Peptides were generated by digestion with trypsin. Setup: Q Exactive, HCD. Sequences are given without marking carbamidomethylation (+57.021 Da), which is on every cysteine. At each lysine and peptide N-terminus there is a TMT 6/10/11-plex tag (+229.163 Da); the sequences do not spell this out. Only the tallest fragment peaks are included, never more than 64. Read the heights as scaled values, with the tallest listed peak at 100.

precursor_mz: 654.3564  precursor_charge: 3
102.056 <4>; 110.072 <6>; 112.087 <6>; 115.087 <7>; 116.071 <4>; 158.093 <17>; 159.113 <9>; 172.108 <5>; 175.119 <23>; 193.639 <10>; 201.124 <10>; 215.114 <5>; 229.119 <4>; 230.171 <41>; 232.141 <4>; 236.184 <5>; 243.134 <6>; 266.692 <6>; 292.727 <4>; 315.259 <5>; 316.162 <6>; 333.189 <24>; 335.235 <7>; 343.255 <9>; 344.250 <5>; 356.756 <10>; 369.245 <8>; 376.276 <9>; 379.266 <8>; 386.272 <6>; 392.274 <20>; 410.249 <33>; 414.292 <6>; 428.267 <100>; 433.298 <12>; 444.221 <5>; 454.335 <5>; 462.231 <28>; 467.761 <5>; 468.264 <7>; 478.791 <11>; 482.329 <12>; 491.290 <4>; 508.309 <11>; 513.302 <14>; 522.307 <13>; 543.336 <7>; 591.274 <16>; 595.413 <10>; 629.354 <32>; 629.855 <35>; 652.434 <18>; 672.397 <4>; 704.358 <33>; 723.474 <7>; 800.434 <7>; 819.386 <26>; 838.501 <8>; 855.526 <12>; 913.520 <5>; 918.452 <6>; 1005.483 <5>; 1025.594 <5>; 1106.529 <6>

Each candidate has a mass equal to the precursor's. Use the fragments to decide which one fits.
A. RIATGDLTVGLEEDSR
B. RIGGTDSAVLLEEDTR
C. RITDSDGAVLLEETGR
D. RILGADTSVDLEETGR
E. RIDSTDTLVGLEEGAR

Option D: RILGADTSVDLEETGR. b and y ions matched to peaks: 5 for A, 3 for B, 9 for C, 18 for D and 3 for E.

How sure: 0.99
Ion assignments:
  102.06 immonium E
  112.09 immonium R-NH3
  158.09 y1-NH3
  175.12 y1
  193.64 b1^2+
  201.12 internal-DL-CO
  215.11 y2-NH3
  229.12 internal-DL
  230.17 tag ion
  232.14 y2
  243.13 internal-LE
  316.16 y3-NH3
  333.19 y3
  335.24 b4^2+
  386.27 b1
  428.27 b6^2+
  444.22 y4-H2O
  462.23 y4
  478.79 b7^2+
  482.33 b2-NH3
  513.30 b8-H2O^2+
  522.31 b8^2+
  591.27 y5
  595.41 b3-NH3
  629.35 b10^2+
  629.86 b10^2+ 13C
  652.43 b4-NH3
  704.36 y6
  723.47 b5-NH3
  819.39 y7
  838.50 b6-NH3
  855.53 b6
  918.45 y8
  1005.48 y9
  1025.59 b8-H2O
  1106.53 y10